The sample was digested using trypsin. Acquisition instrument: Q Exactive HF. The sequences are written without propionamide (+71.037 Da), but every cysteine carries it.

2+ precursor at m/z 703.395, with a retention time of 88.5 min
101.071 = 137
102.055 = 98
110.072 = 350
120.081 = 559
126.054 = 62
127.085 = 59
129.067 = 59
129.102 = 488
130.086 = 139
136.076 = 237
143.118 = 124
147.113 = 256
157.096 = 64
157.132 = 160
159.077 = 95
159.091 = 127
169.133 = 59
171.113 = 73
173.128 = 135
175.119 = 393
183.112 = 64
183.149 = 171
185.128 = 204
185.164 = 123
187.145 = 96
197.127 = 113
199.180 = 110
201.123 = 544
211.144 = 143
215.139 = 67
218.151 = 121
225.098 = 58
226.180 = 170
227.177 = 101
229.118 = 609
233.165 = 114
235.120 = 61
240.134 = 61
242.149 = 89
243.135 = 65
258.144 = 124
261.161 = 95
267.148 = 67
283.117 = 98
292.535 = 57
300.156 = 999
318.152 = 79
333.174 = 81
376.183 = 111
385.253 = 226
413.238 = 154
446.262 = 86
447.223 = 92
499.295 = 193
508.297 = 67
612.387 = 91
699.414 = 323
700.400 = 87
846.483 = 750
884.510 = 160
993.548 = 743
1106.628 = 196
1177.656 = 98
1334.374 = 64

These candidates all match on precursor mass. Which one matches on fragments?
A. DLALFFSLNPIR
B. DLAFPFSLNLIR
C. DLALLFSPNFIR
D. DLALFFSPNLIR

A
Ion matches (b and y): 12 for A, 6 for B, 7 for C and 10 for D.

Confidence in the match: very strong
Annotation: 175.12 is y1 | 385.25 is y3 | 499.30 is y4 | 612.39 is y5 | 699.41 is y6 | 846.48 is y7 | 993.55 is y8 | 1106.63 is y9 | 1177.66 is y10 | 229.12 is b2 | 300.16 is b3 | 413.24 is b4 | 201.12 is a2 | 157.13 is internal-LA-CO | 183.15 is internal-PI-CO | 185.13 is internal-LA | 211.14 is internal-PI | 233.17 is internal-LF-CO | 261.16 is internal-LF | 120.08 is immonium F